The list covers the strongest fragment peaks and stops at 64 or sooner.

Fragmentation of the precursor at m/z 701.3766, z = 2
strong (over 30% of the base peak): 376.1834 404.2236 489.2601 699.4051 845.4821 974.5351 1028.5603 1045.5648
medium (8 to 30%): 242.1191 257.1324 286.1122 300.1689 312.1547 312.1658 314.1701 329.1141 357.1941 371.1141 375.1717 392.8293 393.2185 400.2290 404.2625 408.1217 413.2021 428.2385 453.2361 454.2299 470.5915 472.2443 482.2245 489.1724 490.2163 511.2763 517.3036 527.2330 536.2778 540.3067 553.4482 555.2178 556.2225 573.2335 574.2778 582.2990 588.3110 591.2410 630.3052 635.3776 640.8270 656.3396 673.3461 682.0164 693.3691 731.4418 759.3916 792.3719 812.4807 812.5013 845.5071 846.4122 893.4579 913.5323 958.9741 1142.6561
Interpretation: GWLAEGGTLIGTAR
ID confidence: probable, 90%
Modified residues: none | Formula: C62H100N18O19 | Mass error: -1.8 ppm | Protein: ATP-dependent 6-phosphofructokinase (pfk1, O42938) | Position in protein: 254-267 | Protein's organism: Schizosaccharomyces pombe | Observed mass: 1400.739 Da
Ion assignments:
* 404.2236 = y4
* 517.3036 = y5
* 731.4418 = y7
* 845.4821 = y9
* 974.5351 = y10
* 1045.5648 = y11
* 357.1941 = b3
* 314.1701 = internal-LAE
Further peaks fit a co-eluting peptide: TC[Carbamidomethyl]IDTIPILDNK (2+, m/z 701.87): b3 375.1717, y3 376.1834, b5 591.2410, y6 699.4051, y8 913.5323, y9 1028.5603

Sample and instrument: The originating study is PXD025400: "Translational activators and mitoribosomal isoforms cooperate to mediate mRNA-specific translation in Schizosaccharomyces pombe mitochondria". Sample species: Schizosaccharomyces pombe 927. Conditions of this sample: material: mitochondria; extract: anti-cMyc immunoprecipitate. The protein sample was treated with trypsin for digestion. Instrument: timsTOF Pro.